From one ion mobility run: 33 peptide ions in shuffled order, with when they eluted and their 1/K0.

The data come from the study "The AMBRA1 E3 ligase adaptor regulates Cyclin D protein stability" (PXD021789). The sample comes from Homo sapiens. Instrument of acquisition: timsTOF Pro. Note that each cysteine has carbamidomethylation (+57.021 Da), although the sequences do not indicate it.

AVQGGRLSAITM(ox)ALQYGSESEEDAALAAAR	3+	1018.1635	36.4	1.221
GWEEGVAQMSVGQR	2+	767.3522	18.5	1.058
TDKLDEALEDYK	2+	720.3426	16.1	1.013
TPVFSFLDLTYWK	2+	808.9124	37.5	1.051
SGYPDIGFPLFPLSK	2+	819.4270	34.1	1.073
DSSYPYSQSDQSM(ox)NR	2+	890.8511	7.5	1.071
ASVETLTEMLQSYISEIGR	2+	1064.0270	42.9	1.211
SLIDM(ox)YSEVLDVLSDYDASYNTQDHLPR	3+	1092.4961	38.4	1.218
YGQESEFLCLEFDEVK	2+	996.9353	27.7	1.166
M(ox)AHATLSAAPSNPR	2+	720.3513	21.4	0.997
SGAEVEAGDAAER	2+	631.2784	5.0	0.904
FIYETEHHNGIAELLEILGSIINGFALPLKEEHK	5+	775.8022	47.0	1.023
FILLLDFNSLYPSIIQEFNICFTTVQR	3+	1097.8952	47.0	1.128
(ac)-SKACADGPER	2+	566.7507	0.5	0.859
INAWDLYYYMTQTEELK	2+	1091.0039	35.9	1.256
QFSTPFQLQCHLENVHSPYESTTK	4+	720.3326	22.3	0.952
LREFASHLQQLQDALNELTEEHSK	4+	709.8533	29.1	0.980
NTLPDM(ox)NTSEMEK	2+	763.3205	9.6	0.997
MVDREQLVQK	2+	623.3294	7.5	0.943
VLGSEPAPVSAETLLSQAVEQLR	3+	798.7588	36.7	1.065
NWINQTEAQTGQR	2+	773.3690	13.3	1.012
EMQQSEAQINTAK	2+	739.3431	6.9	1.005
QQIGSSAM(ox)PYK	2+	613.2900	6.8	0.914
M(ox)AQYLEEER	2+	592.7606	8.3	0.920
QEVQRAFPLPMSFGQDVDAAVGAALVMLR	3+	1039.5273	45.5	1.159
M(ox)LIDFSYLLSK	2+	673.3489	31.0	0.981
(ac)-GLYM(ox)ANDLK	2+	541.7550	13.7	0.866
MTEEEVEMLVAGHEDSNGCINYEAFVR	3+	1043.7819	29.1	1.079
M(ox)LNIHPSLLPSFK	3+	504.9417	23.7	0.896
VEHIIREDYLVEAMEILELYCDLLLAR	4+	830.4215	47.0	1.018
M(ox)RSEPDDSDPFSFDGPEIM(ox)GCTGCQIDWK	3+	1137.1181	25.5	1.069
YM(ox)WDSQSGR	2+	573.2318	8.6	0.875
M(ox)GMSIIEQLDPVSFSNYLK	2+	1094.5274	35.4	1.239